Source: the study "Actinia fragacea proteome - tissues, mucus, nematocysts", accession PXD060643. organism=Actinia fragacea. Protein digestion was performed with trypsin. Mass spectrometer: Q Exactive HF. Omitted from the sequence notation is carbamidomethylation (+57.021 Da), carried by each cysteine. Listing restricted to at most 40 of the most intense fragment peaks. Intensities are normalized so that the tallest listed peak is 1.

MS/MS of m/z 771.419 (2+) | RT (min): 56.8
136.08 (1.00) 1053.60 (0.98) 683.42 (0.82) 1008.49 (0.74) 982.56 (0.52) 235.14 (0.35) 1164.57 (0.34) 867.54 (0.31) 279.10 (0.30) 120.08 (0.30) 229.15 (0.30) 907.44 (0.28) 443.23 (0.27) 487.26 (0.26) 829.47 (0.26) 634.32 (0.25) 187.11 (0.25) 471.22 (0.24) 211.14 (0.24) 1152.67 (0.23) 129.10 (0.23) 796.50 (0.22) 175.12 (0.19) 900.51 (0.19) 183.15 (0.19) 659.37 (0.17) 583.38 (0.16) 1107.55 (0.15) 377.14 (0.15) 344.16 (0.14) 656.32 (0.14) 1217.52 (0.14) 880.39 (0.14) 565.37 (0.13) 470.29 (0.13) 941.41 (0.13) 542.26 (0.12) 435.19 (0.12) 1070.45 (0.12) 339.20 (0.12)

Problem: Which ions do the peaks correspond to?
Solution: 175.12 [y1], 683.42 [y6], 796.50 [y7], 867.54 [y8], 982.56 [y9], 1053.60 [y10], 1152.67 [y11], 471.22 [b4-H2O], 542.26 [b5-H2O], 183.15 [internal LP-CO], 211.14 [internal LP], 136.08 [imm Y]

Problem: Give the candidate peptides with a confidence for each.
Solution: EPYVADALPVIAQR, confident

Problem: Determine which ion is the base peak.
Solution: The ion imm Y accounts for m/z 136.08: the immonium ion of tyrosine.

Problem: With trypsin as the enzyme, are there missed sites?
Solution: Missed cleavages: none.